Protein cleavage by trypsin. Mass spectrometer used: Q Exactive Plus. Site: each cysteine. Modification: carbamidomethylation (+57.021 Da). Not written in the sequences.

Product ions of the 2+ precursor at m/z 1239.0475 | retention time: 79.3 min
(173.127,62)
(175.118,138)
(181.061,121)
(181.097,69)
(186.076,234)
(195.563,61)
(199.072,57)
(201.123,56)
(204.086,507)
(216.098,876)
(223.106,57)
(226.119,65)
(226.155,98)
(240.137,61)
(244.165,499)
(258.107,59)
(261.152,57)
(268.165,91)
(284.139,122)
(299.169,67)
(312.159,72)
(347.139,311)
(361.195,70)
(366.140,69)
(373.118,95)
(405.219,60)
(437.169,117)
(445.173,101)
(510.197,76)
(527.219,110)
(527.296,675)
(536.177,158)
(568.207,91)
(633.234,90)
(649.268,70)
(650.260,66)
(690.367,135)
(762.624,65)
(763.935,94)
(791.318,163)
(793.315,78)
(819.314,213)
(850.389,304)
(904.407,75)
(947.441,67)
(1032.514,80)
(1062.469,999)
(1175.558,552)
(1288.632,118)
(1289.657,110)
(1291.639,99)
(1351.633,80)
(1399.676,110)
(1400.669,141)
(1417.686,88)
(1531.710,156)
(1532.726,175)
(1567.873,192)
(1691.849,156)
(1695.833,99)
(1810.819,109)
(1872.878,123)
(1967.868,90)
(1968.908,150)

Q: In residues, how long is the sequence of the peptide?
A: The peptide is 20 residues long.

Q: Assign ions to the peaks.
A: y2 (244.165); y4 (527.296); y5 (690.367); y6 (850.389); y8 (1062.469); y9 (1175.558); y10 (1288.632); y12 (1531.710); y16 (1967.868); b2 (216.098); b3 (347.139); b4 (510.197); y2-H2O (226.155); y11-NH3 (1399.676); b2-NH3 (199.072); b6-H2O (650.260); int(PW) (284.139); int(PDC) (373.118); int(YSAD) (437.169); int(PDCY) (536.177); int(PDCYP) (633.234); int(PDCYPW) (819.314); y11-NH3 isotope (1400.669); y12 isotope (1532.726)

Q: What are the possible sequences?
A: SQMYSADYDQILPDCYPWPK 0.99

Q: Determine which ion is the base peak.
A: That's y8 at m/z 1062.469, in other words the last 8 residues (PDCYPWPK), charge 1+.

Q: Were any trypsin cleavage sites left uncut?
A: Zero.

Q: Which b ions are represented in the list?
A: b2, b3 and b4.